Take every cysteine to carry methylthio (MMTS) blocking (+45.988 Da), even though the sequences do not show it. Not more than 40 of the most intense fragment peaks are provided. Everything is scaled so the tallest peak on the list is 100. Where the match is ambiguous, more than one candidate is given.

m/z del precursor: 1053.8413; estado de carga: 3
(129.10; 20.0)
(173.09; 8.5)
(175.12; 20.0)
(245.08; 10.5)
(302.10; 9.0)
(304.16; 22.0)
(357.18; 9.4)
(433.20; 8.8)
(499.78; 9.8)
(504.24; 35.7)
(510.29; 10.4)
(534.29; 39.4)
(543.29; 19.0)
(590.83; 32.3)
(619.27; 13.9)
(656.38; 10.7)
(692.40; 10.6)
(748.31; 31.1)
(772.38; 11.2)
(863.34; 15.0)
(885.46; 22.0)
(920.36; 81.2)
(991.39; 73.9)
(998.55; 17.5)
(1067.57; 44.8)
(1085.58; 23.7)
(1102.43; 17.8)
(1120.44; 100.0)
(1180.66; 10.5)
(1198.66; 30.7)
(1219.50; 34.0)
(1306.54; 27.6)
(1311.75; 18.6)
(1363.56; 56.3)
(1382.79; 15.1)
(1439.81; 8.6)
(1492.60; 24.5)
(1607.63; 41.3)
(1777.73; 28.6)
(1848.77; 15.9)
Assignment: ATSTKPADLLSLLAGLDEGSVEAGDEDAEER (confidence 0.99)
PTMs: none; Formula: C131H215N35O55; Calculated monoisotopic mass: 3158.5103 Da; Precursor mass error: -2.6 ppm; Share of listed intensity explained: 97%; Bond coverage: 24 of 30; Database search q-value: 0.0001; Measured neutral mass: 3158.502 Da
Labelled peaks: 1120.44 (y10); 920.36 (y8); 991.39 (y9); 1363.56 (y13); 1067.57 (b11-H2O); 1607.63 (y15); 534.29 (b11-H2O^2+); 504.24 (y4); 1219.50 (y11); 590.83 (b12-H2O^2+); 748.31 (y6); 1198.66 (b12); 1777.73 (y17); 1306.54 (y12); 1492.60 (y14); 1085.58 (b11); 304.16 (y2); 885.46 (b9); 175.12 (y1); 543.29 (b11^2+); 1311.75 (b13); 1102.43 (y10-H2O); 998.55 (b10); 1848.77 (y18); 1382.79 (b14); 863.34 (y7); 619.27 (y5); 772.38 (b8); 656.38 (b13^2+); 245.08 (internal-DE); 1180.66 (b12-H2O); 510.29 (internal-PADLL); 499.78 (b10^2+); 357.18 (internal-AGLD); 302.10 (internal-DEG); 433.20 (y3); 1439.81 (b15); 173.09 (b2)

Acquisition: This sample is of Marchantia polymorpha origin. Protein cleavage by trypsin. Instrument = Orbitrap Exploris 480; fragmentation = HCD.